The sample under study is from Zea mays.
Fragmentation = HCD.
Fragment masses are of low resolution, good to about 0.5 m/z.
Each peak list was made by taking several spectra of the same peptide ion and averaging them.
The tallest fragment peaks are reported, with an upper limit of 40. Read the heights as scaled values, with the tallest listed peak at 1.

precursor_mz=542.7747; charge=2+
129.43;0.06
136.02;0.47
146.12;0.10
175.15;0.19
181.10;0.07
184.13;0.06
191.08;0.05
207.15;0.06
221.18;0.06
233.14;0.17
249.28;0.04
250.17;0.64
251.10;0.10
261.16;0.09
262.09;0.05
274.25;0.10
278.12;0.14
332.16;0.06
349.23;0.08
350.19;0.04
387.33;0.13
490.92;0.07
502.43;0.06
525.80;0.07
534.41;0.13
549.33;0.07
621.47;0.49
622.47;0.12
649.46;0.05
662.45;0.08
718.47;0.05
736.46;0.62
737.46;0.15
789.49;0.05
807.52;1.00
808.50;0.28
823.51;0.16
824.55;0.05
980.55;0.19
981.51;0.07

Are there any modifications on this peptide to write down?
Negative.

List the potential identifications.
NYADSFLVR, very high, 99%

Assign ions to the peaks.
807.52 (y7); 250.17 (a2); 736.46 (y6); 621.47 (y5); 136.02 (imm(Y)); 808.50 (y7 M+1); 175.15 (y1); 737.46 (y6 M+1); 278.12 (b2); 534.41 (y4); 387.33 (y3); 622.47 (y5 M+1); 274.25 (y2); 261.16 (b2-NH3); 349.23 (b3); 332.16 (b3-NH3); 718.47 (y6-H2O); 789.49 (y7-H2O)

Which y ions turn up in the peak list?
y1, y2, y3, y4, y5, y6 and y7.

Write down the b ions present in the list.
b2 and b3.

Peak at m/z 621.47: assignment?
Peak at m/z 621.47, assigned y5: the last 5 residues (SFLVR), charge 1+.